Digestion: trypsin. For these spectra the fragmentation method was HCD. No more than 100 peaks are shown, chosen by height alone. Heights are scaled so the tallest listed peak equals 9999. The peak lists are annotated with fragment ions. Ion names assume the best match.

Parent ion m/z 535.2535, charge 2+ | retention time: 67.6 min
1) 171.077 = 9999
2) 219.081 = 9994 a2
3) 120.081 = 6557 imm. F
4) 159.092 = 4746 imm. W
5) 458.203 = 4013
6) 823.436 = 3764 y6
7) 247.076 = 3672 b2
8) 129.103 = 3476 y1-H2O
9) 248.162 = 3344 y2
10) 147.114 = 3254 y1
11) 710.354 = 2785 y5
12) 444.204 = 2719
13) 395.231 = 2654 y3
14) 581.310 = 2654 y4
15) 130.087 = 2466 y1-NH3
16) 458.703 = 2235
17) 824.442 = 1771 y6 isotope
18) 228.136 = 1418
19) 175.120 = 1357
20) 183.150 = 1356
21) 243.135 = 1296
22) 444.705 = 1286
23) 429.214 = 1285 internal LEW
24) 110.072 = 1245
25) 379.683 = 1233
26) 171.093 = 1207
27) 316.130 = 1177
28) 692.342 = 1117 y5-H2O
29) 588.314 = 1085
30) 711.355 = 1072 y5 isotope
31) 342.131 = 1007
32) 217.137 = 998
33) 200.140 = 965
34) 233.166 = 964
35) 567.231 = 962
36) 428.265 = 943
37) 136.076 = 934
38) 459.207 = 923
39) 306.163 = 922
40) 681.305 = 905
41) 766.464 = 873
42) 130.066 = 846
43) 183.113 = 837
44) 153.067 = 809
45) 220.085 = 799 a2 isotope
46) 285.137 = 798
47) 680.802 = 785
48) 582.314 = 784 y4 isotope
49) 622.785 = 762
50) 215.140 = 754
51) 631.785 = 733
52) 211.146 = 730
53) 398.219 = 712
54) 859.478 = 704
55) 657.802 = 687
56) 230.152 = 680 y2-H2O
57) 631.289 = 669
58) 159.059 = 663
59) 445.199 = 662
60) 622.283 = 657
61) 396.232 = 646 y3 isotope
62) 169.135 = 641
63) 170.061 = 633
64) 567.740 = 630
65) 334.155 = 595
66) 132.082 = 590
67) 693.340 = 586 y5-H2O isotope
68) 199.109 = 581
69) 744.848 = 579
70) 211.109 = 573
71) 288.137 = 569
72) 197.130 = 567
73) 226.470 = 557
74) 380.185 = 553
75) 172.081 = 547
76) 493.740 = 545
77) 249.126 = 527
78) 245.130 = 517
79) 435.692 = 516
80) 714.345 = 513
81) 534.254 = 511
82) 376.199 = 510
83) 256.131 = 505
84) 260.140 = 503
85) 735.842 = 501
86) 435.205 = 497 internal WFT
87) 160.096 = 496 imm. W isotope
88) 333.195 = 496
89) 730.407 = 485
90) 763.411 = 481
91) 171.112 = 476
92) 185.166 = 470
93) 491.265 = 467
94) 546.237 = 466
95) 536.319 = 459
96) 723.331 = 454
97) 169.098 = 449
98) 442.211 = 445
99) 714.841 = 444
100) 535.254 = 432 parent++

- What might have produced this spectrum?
  DMLEWFTK [secure]

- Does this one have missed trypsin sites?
  No, none.

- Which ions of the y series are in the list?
  y1, y2, y3, y4, y5 and y6.